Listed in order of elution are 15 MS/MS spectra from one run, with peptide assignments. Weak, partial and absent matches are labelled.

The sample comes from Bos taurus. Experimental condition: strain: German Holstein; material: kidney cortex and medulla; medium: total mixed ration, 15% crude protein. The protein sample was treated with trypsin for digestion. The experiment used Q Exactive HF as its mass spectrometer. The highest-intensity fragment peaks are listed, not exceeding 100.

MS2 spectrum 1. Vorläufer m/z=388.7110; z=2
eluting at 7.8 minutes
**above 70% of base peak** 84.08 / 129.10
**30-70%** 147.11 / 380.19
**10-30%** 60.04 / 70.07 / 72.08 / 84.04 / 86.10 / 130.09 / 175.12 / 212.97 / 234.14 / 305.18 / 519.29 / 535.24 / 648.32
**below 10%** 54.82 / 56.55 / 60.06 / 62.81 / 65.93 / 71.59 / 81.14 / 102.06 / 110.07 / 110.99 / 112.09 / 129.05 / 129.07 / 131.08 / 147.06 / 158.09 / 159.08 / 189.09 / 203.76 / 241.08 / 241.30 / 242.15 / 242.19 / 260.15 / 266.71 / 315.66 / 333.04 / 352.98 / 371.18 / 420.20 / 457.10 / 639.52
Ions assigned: {"y1": 147.11, "y2": 234.14, "y3": 305.18, "y5": 535.24, "y6": 648.32, "b2": 242.19, "y1-H2O": 129.10, "y1-NH3": 130.09, "imm S": 60.04, "imm K-NH3": 84.08, "imm L/I": 86.10}
Proposed sequence: KLDDASK
Conf.: 0.98
Calculated mass: 775.4076 Da
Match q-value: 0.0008
From protein: Protein transport protein Sec31A (SEC31A, A0AAA9SZZ0)
Location: 1175-1181
Measured neutral mass: 775.407 Da

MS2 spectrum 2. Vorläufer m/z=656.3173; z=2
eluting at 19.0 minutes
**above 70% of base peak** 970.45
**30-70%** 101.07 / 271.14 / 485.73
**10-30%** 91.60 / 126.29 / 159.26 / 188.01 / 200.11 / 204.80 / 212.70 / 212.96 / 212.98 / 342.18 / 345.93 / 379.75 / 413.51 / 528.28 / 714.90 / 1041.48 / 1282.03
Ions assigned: {"y6": 528.28, "y10": 970.45, "y10++": 485.73, "y11": 1041.48, "b3": 271.14, "b4": 342.18, "imm Q": 101.07}
Proposed sequence: AAQAPSEEAPGGAR
Conf.: 0.60
Measured neutral mass: 1310.620 Da

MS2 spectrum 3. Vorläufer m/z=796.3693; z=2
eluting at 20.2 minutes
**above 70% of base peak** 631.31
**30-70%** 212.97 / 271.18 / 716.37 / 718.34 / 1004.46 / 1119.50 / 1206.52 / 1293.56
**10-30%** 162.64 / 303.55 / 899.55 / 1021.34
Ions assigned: {"y7": 631.31, "y8": 718.34, "y11": 1004.46, "y12": 1119.50, "y13": 1206.52, "y14": 1293.56}
Proposed sequence: AGGISSDGTQSPGTGSGR
Conf.: 0.90
Calculated mass: 1590.7234 Da
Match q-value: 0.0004
Measured neutral mass: 1590.724 Da

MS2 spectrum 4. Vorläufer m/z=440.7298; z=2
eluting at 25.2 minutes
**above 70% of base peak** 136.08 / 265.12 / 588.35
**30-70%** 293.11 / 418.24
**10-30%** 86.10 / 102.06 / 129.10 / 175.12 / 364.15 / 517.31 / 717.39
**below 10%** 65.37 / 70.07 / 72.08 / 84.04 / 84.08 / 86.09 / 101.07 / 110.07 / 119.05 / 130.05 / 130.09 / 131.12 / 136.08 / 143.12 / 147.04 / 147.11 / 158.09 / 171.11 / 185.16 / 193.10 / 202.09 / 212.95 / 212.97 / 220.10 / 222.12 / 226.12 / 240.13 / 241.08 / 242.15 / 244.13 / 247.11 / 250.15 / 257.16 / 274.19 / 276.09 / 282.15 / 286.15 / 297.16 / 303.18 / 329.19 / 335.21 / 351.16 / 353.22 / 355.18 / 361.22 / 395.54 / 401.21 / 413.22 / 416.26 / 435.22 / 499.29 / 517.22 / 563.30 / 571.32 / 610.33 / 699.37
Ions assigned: {"y1": 175.12, "y2": 274.19, "y3": 361.22, "y4": 418.24, "y5": 517.31, "y6": 588.35, "y7": 717.39, "b2": 293.11, "b3": 364.15, "y1-NH3": 158.09, "y2-NH3": 257.16, "y4-NH3": 401.21, "y5-H2O": 499.29, "y5-H2O++": 250.15, "y6-NH3": 571.32, "y7-H2O": 699.37, "a2": 265.12, "int AV-CO": 143.12, "int AV": 171.11, "int VGS-H2O": 226.12, "int VGS": 244.13, "imm V": 72.08, "imm E-H2O": 84.04, "imm E": 102.06, "imm Y": 136.08}
Proposed sequence: YEAVGSVR
Conf.: 0.99
Calculated mass: 879.4450 Da
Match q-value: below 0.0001
From protein: Methylthioribose-1-phosphate isomerase (MRI1, Q2NL31)
Location: 27-34
Measured neutral mass: 879.445 Da

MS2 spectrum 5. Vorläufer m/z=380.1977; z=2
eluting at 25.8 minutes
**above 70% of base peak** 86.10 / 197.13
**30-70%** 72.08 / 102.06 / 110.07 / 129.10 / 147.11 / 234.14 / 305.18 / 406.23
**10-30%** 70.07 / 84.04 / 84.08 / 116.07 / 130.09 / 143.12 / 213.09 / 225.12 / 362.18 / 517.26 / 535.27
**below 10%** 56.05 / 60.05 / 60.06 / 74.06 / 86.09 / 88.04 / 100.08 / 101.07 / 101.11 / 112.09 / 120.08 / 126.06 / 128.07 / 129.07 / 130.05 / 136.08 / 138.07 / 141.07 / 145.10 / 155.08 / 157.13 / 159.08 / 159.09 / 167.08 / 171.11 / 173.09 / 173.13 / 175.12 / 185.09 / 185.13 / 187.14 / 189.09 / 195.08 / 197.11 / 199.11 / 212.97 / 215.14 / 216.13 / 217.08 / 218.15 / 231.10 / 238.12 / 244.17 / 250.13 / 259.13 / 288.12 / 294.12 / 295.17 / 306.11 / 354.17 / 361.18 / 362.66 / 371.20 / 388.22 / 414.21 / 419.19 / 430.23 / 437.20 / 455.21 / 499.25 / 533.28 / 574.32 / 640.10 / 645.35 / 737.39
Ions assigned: {"y1": 147.11, "y2": 234.14, "y3": 305.18, "y4": 406.23, "y5": 535.27, "b2": 225.12, "b3": 354.17, "b4": 455.21, "y1-H2O": 129.10, "y1-NH3": 130.09, "y2-H2O": 216.13, "y4-H2O": 388.22, "y5-H2O": 517.26, "y5-H2O++": 259.13, "b4-H2O": 437.20, "a1": 84.04, "a2": 197.13, "precursor-H2O++": 371.20, "int AS-H2O": 141.07, "int TA-CO": 145.10, "int TA-H2O": 155.08, "int AS": 159.08, "int TA": 173.09, "int ET-H2O": 213.09, "int ET": 231.10, "imm S": 60.05, "imm T": 74.06, "imm K-NH3": 84.08, "imm L/I": 86.10, "imm Q": 101.07, "imm K": 101.11, "imm E": 102.06}
Proposed sequence: (-17.03)-QLETASK
Conf.: 0.99
Calculated mass: 758.3810 Da
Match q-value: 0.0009
From protein: Peroxisomal bifunctional enzyme (EHHADH, A0AAA9SND8)
Location: 332-338
Measured neutral mass: 758.381 Da

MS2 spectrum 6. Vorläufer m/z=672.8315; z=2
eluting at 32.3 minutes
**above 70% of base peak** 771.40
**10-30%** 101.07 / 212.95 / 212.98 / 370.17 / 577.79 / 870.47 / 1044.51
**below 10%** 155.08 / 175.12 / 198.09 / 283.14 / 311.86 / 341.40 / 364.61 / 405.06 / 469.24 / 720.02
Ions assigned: {"y1": 175.12, "y6": 771.40, "y7": 870.47, "y8": 1044.51, "y9-H2O++": 577.79, "b2-H2O": 155.08, "b3-H2O": 283.14, "imm Q": 101.07}
Proposed sequence: ATQC(+71.04)VPQEEIR
Conf.: 0.90
Calculated mass: 1343.6503 Da
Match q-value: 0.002
From protein: GrpE protein homolog 1, mitochondrial (GRPEL1, Q3SZC1)
Location: 121-131
Measured neutral mass: 1343.648 Da

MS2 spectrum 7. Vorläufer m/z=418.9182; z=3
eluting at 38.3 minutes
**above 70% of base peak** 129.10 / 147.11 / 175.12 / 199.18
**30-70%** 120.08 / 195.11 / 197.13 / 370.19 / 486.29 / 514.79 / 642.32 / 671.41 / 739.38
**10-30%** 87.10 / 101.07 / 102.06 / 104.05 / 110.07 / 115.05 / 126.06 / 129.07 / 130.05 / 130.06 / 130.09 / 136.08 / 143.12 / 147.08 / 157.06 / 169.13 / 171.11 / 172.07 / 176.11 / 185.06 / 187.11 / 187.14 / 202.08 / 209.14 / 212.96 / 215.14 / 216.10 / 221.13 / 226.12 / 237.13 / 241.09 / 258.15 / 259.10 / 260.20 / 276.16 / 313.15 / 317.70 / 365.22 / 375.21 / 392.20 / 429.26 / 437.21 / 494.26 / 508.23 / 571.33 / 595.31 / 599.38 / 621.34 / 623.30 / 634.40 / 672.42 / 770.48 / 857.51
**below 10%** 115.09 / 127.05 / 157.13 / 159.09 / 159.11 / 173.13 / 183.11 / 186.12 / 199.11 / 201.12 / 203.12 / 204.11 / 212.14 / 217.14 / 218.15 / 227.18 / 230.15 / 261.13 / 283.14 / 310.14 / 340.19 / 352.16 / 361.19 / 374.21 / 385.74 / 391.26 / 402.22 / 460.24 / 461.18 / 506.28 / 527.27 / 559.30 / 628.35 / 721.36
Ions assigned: {"y1": 147.11, "y2": 276.16, "y4": 486.29, "y6": 671.41, "y7": 770.48, "y7++": 385.74, "y8": 857.51, "y8++": 429.26, "y10++": 514.79, "y11++": 571.33, "b2": 227.18, "y1-H2O": 129.10, "y1-NH3": 130.09, "y2-H2O": 258.15, "y10-NH3++": 506.28, "a2": 199.18, "int GNS-H2O": 241.09, "int GNS": 259.10, "imm E": 102.06}
Proposed sequence: LIGNSVGKPLEK
Conf.: 0.99
Calculated mass: 1253.7343 Da
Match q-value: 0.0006
From protein: Rab3 GTPase-activating protein catalytic subunit (RAB3GAP1, A0A3Q1MFP2)
Location: 39-50
Measured neutral mass: 1253.733 Da

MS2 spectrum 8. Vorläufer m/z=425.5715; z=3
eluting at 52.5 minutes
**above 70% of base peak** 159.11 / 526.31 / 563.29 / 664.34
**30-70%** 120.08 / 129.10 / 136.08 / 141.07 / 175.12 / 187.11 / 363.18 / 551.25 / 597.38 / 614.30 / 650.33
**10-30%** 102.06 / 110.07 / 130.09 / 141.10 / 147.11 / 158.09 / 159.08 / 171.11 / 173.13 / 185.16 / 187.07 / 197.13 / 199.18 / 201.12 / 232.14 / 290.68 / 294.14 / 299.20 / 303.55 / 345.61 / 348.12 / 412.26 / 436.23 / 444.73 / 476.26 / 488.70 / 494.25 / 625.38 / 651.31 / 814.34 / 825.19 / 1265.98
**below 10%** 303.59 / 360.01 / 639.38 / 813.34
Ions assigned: {"y1": 175.12, "y2": 232.14, "y3": 363.18, "y4": 476.26, "y5": 563.29, "y6": 650.33, "b4": 412.26, "b5": 526.31, "b6": 625.38, "y1-NH3": 158.09, "a6": 597.38}
Proposed sequence: GRVVNVSSIMGR
Conf.: 0.99
Calculated mass: 1273.6925 Da
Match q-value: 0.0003
From protein: Retinol dehydrogenase 16 (all-trans) (RDH16, A0A3Q1N166)
Location: 180-191
Measured neutral mass: 1273.693 Da

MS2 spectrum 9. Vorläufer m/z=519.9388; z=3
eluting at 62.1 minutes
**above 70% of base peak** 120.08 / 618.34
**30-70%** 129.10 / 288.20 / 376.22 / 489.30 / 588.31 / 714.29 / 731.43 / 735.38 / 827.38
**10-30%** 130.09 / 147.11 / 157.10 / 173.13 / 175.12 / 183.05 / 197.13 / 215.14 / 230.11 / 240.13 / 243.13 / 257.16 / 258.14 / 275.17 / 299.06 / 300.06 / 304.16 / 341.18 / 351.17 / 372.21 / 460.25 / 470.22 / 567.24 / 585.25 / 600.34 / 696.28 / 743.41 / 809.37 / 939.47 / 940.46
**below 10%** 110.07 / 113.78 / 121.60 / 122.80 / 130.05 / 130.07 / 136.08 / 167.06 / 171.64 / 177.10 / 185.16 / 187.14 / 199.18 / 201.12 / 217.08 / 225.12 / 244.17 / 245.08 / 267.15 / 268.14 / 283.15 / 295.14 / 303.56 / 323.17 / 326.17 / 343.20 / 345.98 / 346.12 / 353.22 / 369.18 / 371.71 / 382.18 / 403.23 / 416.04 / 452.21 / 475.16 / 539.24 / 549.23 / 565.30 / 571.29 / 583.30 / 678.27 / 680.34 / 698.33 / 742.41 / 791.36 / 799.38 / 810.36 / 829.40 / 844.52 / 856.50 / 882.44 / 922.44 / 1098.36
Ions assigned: {"y1": 147.11, "y2": 275.17, "y3": 376.22, "y4": 489.30, "y5": 618.34, "y6": 731.43, "y7": 844.52, "b2": 240.13, "b3": 341.18, "b4": 470.22, "b5": 585.25, "b6": 714.29, "b7": 827.38, "b8": 940.46, "y1-H2O": 129.10, "y1-NH3": 130.09, "y2-H2O": 257.16, "y2-NH3": 258.14, "y5-H2O": 600.34, "b3-H2O": 323.17, "b4-H2O": 452.21, "b5-H2O": 567.24, "b6-H2O": 696.28, "b7-H2O": 809.37, "b8-H2O": 922.44, "a7": 799.38, "int IT-CO": 187.14, "int IT-H2O": 197.13, "int IT": 215.14, "int ED-CO": 217.08, "int EL-H2O": 225.12, "int TQ": 230.11, "int EL": 243.13, "int ED": 245.08, "int ITQ": 343.20, "int TED": 346.12, "int TEDE": 475.16}
Proposed sequence: (-17.03)-QKTEDELLEITQK
Conf.: 0.99
Calculated mass: 1556.7934 Da
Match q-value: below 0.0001
From protein: Carboxylic ester hydrolase (BREH1, F6RL89)
Location: 288-300
Measured neutral mass: 1556.795 Da
Likely also present: VGFFQGDIR/2 at m/z 519.77, with b2 157.10, y1 175.12, y2 288.20, b3 304.16, y3 403.23, y4 460.25, y6 735.38, y7 882.44, y8 939.47

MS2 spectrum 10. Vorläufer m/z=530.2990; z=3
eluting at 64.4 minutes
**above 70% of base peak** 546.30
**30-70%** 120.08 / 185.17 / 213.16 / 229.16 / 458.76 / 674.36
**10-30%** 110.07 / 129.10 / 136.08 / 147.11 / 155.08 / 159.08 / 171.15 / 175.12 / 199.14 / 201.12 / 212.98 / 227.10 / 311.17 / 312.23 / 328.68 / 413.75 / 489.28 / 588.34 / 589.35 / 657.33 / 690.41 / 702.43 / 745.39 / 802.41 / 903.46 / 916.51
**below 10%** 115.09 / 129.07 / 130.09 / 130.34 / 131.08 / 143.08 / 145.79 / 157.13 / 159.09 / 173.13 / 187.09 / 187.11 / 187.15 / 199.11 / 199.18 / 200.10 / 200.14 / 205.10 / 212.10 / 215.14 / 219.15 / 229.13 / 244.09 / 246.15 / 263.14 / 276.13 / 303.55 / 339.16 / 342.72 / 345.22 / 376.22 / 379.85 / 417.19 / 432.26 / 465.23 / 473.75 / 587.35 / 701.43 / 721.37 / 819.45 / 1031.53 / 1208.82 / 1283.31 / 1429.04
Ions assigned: {"y1": 175.12, "y2": 246.15, "y3": 345.22, "y4": 432.26, "y5": 489.28, "y6": 546.30, "y7": 674.36, "y8": 745.39, "y9": 802.41, "y10": 903.46, "y12": 1031.53, "b2": 213.16, "b3": 312.23, "y2-NH3": 229.13, "y7-NH3": 657.33, "y7-H2O++": 328.68, "a2": 185.17, "int GA": 129.07, "int TG-CO": 131.08, "int TG": 159.08, "int VV-CO": 171.15, "int SV": 187.11, "int VV": 199.14, "int AQ": 200.10, "int FG": 205.10, "int FGA": 276.13, "imm F": 120.08}
Proposed sequence: LVVVFGATGAQGGSVAR
Conf.: 0.99
Calculated mass: 1587.8733 Da
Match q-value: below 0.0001
From protein: NmrA-like family domain-containing protein 1 (NMRAL1, Q0VCN1)
Location: 6-22
Measured neutral mass: 1587.875 Da

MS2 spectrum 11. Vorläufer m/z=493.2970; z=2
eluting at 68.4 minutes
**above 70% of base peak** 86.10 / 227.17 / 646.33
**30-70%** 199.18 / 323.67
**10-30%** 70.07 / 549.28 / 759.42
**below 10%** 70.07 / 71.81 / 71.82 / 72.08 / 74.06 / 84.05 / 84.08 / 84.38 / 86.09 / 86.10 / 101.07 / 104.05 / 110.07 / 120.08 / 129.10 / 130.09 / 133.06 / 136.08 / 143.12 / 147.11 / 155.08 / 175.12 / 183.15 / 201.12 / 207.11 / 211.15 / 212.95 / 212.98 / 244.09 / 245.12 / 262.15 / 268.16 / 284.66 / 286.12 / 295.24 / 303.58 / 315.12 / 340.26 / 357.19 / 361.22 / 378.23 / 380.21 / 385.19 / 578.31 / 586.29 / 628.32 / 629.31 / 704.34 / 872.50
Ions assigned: {"y1": 175.12, "y2": 262.15, "y3": 361.22, "y5": 549.28, "y6": 646.33, "y6++": 323.67, "y7": 759.42, "y7++": 380.21, "y8": 872.50, "b2": 227.17, "b3": 340.26, "y2-NH3": 245.12, "y6-H2O": 628.32, "y6-NH3": 629.31, "a2": 199.18, "int PG": 155.08, "int LP-CO": 183.15, "int LP": 211.15, "int LPG": 268.16, "int PGM": 286.12, "int PGMV": 385.19, "imm P": 70.07, "imm V": 72.08, "imm L/I": 86.10, "imm M": 104.05}
Proposed sequence: ILLPGMVSR
Conf.: 0.99
Calculated mass: 984.5790 Da
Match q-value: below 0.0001
Measured neutral mass: 984.579 Da

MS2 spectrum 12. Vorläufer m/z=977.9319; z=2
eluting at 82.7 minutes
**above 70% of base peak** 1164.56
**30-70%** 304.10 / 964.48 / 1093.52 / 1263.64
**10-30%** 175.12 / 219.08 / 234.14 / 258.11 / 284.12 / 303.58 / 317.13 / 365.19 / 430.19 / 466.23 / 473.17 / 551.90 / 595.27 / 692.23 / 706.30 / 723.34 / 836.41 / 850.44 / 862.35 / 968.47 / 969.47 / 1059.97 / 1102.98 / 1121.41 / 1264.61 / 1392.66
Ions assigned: {"y2": 234.14, "y3": 365.19, "y4": 466.23, "y5": 595.27, "y6": 723.34, "y7": 836.41, "y8": 964.48, "y9": 1093.52, "y10": 1164.56, "y11": 1263.64, "y12": 1392.66, "b3": 304.10, "b6": 692.23, "b8": 862.35, "y6-NH3": 706.30, "a2": 219.08, "int QE": 258.11, "int GMQ": 317.13}
Proposed sequence: DMGMQEVAEQLQETMSK
Conf.: 0.99
Calculated mass: 1953.8482 Da
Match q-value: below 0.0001
From protein: Apoptosis-associated speck-like protein containing a CARD (PYCARD, Q8HXK9)
Location: 75-91
Measured neutral mass: 1953.849 Da

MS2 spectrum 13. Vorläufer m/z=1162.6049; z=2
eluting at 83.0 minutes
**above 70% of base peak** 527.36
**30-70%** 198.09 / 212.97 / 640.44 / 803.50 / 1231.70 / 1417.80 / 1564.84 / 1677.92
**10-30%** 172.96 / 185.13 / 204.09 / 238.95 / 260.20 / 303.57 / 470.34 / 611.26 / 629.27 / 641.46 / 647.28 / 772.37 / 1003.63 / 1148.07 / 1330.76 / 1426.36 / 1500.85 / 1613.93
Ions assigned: {"y2": 260.20, "y4": 470.34, "y5": 527.36, "y6": 640.44, "y7": 803.50, "y9": 1003.63, "y11": 1231.70, "y12": 1330.76, "y13": 1417.80, "y14": 1564.84, "y15": 1677.92, "b7": 647.28, "y14-CH4SO": 1500.85, "y15-CH4SO": 1613.93, "b7-H2O": 629.27}
Proposed sequence: GC(+71.04)ASTGVIM(+15.99)SVNNSLYLGPILK
Conf.: 0.99
Calculated mass: 2323.1916 Da
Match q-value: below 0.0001
From protein: Short-chain specific acyl-CoA dehydrogenase, mitochondrial (ACADS, Q3ZBF6)
Location: 108-129
Measured neutral mass: 2323.195 Da

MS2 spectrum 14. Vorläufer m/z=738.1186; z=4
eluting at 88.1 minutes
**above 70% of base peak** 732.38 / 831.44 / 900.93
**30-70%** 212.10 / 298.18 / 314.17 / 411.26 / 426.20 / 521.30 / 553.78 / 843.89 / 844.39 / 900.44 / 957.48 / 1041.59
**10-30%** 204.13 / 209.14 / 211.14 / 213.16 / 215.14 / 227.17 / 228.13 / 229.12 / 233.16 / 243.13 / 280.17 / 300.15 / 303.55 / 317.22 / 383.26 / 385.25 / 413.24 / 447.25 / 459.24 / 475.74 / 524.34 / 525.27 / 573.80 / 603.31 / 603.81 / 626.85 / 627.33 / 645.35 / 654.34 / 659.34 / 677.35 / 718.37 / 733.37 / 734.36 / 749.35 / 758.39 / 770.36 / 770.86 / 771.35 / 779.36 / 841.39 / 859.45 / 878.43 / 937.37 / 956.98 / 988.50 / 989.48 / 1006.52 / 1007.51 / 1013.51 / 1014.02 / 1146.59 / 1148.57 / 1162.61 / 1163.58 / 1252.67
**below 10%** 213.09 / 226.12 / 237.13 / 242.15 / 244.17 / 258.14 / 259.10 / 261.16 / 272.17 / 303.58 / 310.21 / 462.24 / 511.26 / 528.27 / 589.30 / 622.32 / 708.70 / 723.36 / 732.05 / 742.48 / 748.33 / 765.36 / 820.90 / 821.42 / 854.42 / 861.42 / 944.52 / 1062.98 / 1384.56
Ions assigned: {"y3": 459.24, "y5": 645.35, "y6": 732.38, "y7": 831.44, "y8": 944.52, "y9": 1041.59, "y9++": 521.30, "y11": 1252.67, "y11++": 626.85, "y17++": 989.48, "y18++": 1062.98, "b3": 314.17, "b4": 413.24, "b11++": 603.81, "y5-H2O": 627.33, "a4": 385.25, "int AEV": 300.15, "int PLV": 310.21}
Proposed sequence: LAEVLEAVM(+15.99)PHM(+15.99)DQTPNPLVSSVFHR
Conf.: 0.90
Calculated mass: 2948.4524 Da
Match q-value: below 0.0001
From protein: Ubiquitin conjugation factor E4 A (UBE4A, A5PKG6)
Location: 680-705
Measured neutral mass: 2948.445 Da

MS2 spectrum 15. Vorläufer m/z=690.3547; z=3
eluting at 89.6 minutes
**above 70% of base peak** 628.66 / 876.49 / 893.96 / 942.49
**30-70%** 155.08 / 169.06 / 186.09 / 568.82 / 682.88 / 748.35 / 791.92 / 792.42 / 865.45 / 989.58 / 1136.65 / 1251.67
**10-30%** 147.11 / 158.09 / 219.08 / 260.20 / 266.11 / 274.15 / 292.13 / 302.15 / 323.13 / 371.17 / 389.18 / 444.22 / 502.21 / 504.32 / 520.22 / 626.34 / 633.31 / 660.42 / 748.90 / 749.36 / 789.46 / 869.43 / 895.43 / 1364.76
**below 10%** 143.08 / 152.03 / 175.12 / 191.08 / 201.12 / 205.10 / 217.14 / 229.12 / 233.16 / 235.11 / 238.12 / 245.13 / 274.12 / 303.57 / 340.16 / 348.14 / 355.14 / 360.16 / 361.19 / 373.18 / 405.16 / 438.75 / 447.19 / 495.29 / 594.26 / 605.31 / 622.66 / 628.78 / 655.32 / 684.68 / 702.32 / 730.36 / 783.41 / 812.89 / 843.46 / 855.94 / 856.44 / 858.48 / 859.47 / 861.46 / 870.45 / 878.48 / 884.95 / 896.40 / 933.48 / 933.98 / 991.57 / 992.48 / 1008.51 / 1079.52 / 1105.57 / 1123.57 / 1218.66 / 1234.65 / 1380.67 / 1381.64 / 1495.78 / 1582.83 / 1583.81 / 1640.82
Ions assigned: {"y1": 147.11, "y2": 260.20, "y4": 504.32, "y5": 660.42, "y6": 789.46, "y7": 876.49, "y7++": 438.75, "y8": 989.58, "y8++": 495.29, "y9": 1136.65, "y9++": 568.82, "y10": 1251.67, "y10++": 626.34, "y11": 1364.76, "y11++": 682.88, "y13": 1582.83, "y13++": 791.92, "y14++": 865.45, "y15++": 893.96, "y16++": 942.49, "y16+++": 628.66, "b2": 186.09, "b4": 340.16, "y7-H2O": 858.48, "y7-NH3": 859.47, "y10-NH3": 1234.65, "y14-H2O++": 856.44, "y16-H2O++": 933.48, "y16-NH3++": 933.98, "b2-NH3": 169.06, "b3-NH3": 266.11, "b4-NH3": 323.13, "a2": 158.09, "precursor-NH3+++": 684.68, "int PG": 155.08, "int SM-CO": 191.08, "int LS": 201.12, "int GF": 205.10, "int ML-CO": 217.14, "int SM": 219.08, "int LD": 229.12, "int FS": 235.11, "int ML": 245.13, "int GFS-H2O": 274.12, "int GFS": 292.13, "int PGF": 302.15, "int MLD": 360.16, "int SER": 373.18, "int PGFS": 389.18, "int SMLD": 447.19, "int PGFSM": 520.22, "int PGFSML": 633.31, "y13++ isotope": 792.42}
Proposed sequence: ANPGFSMLDFLSERPFLK
Conf.: 0.99
Calculated mass: 2068.0452 Da
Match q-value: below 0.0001
From protein: Adipocyte plasma membrane-associated protein (APMAP, Q3T0E5)
Location: 324-341
Measured neutral mass: 2068.042 Da